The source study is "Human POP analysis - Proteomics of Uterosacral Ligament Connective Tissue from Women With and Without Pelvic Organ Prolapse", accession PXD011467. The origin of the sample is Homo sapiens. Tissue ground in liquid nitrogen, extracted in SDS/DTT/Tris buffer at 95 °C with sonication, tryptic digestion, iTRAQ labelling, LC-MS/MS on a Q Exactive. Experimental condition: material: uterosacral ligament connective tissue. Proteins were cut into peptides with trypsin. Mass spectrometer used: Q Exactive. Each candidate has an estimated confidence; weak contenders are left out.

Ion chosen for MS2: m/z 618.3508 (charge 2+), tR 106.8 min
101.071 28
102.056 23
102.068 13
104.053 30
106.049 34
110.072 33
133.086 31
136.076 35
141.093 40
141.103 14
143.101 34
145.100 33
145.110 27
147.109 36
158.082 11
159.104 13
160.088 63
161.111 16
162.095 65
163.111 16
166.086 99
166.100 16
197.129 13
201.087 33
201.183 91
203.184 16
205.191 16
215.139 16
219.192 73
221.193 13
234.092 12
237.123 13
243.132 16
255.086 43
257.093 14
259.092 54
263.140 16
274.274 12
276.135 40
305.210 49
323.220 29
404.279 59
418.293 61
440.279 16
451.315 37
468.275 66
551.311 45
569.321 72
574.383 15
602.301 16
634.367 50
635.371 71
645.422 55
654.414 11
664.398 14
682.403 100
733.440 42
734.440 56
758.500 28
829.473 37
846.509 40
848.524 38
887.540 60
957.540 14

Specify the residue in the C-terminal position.
The residue is phenylalanine (F).

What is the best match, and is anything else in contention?
[iTRAQ8plex]-YTLFQIF
Reliability: 0.98
Lower-ranked matches: none

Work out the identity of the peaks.
101.071: Imm-Q, 136.076: Imm-Y, 166.086: y1, 305.210: intact tag, 440.279: a1, 468.275: b1, 551.311: b2-18, 569.321: b2, 654.414: a3, 664.398: b3-18, 682.403: b3, 829.473: b4, 957.540: b5